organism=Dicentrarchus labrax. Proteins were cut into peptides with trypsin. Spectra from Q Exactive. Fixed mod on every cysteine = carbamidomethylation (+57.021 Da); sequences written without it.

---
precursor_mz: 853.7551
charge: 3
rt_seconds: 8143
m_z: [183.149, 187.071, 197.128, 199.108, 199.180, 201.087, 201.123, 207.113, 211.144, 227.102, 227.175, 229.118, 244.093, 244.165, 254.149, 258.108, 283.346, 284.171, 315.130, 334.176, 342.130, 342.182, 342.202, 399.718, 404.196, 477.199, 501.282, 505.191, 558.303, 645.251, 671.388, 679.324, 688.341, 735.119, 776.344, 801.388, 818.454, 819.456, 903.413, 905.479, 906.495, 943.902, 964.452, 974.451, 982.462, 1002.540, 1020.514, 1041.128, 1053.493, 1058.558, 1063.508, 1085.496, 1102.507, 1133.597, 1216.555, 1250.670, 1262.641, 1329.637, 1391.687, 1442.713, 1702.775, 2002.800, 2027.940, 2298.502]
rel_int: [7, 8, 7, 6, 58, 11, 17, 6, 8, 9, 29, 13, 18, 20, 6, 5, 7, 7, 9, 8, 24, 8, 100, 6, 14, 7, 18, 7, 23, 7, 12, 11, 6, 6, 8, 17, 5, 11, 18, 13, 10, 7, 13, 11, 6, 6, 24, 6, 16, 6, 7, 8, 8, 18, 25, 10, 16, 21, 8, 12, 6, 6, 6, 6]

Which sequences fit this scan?
1. LIDLPEDYSALLNQASHFQCPK (confidence 0.99)

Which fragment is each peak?
199.180 (a2) | 227.175 (b2) | 244.165 (y2) | 342.130 (internal PED) | 342.202 (b3) | 404.196 (y3) | 505.191 (internal PEDY) | 679.324 (y5) | 903.413 (y7) | 974.451 (y8) | 1102.507 (y9) | 1216.555 (y10) | 1329.637 (y11) | 1442.713 (y12)

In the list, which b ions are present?
b2 and b3.